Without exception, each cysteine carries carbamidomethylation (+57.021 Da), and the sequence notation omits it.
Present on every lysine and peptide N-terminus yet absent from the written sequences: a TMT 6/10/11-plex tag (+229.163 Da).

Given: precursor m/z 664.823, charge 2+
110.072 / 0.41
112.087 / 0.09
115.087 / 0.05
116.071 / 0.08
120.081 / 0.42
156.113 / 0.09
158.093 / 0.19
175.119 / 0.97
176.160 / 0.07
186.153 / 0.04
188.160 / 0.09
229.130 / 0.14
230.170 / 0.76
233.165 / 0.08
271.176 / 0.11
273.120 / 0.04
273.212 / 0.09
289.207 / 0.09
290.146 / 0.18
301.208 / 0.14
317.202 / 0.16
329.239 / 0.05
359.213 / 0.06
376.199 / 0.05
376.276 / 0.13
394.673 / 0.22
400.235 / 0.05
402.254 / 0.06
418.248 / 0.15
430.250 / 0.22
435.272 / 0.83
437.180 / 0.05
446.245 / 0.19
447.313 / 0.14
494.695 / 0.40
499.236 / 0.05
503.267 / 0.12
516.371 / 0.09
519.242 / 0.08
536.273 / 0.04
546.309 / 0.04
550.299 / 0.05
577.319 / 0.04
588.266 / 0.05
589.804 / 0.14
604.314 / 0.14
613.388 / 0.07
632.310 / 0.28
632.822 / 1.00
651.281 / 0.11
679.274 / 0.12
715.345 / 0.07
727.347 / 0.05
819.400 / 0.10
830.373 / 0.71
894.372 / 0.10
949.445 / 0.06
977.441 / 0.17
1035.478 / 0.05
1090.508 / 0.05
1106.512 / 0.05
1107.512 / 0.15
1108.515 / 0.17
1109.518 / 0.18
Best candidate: SEGEM[Oxidation]DFLR (firm)
Modified residues: oxidation on M5; Molecular formula: C53[13C]4H90N13[15N]O20S; Monoisotopic mass: 1327.6281 Da; Explained intensity: 60%; Bond coverage: 7 of 8; Source protein: Eukaryotic translation initiation factor 3 subunit L (Eif3l, Q8QZY1); Measured neutral mass: 1327.631 Da; Residues whose order the peaks leave open: F7-L8
Fragment matches:
110.072 / 0.41 <n/a>
112.087 / 0.09 <imm R-17>
115.087 / 0.05 <n/a>
116.071 / 0.08 <n/a>
120.081 / 0.42 <imm F>
156.113 / 0.09 <n/a>
158.093 / 0.19 <y(1)-17>
175.119 / 0.97 <y(1)>
176.160 / 0.07 <n/a>
186.153 / 0.04 <n/a>
188.160 / 0.09 <n/a>
229.130 / 0.14 <n/a>
230.170 / 0.76 <whole tag>
233.165 / 0.08 <n/a>
271.176 / 0.11 <y(2)-17>
273.120 / 0.04 <n/a>
273.212 / 0.09 <n/a>
289.207 / 0.09 <a(1)>
290.146 / 0.18 <n/a>
301.208 / 0.14 <n/a>
317.202 / 0.16 <b(1)>
329.239 / 0.05 <n/a>
359.213 / 0.06 <n/a>
376.199 / 0.05 <n/a>
376.276 / 0.13 <n/a>
394.673 / 0.22 <n/a>
400.235 / 0.05 <n/a>
402.254 / 0.06 <n/a>
418.248 / 0.15 <a(2)>
430.250 / 0.22 <n/a>
435.272 / 0.83 <y(3)>
437.180 / 0.05 <n/a>
446.245 / 0.19 <b(2)>
447.313 / 0.14 <n/a>
494.695 / 0.40 <n/a>
499.236 / 0.05 <n/a>
503.267 / 0.12 <b(3)>
516.371 / 0.09 <n/a>
519.242 / 0.08 <n/a>
536.273 / 0.04 <n/a>
546.309 / 0.04 <n/a>
550.299 / 0.05 <y(4)>
577.319 / 0.04 <n/a>
588.266 / 0.05 <n/a>
589.804 / 0.14 <n/a>
604.314 / 0.14 <a(4)>
613.388 / 0.07 <n/a>
632.310 / 0.28 <b(4)>
632.822 / 1.00 <precursor-64^2>
651.281 / 0.11 <n/a>
679.274 / 0.12 <n/a>
715.345 / 0.07 <b(5)-64>
727.347 / 0.05 <n/a>
819.400 / 0.10 <y(7)-64>
830.373 / 0.71 <b(6)-64>
894.372 / 0.10 <b(6)>
949.445 / 0.06 <n/a>
977.441 / 0.17 <b(7)-64>
1035.478 / 0.05 <n/a>
1090.508 / 0.05 <n/a>
1106.512 / 0.05 <n/a>
1107.512 / 0.15 <n/a>
1108.515 / 0.17 <n/a>
1109.518 / 0.18 <n/a>

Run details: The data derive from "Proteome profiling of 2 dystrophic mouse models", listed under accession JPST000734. Sample source (organism): Mus musculus. The sample: strain: C57BL/6 background; material: tibialis anterior muscle; health: mixed: healthy and Duchenne muscular dystrophy models; multiplexed genotypes: wild type, mdx, mdx52 (3 mice each); fraction: IEF fraction 21. Digestion: trypsin. Fragment spectra were generated by HCD and measured on Q Exactive.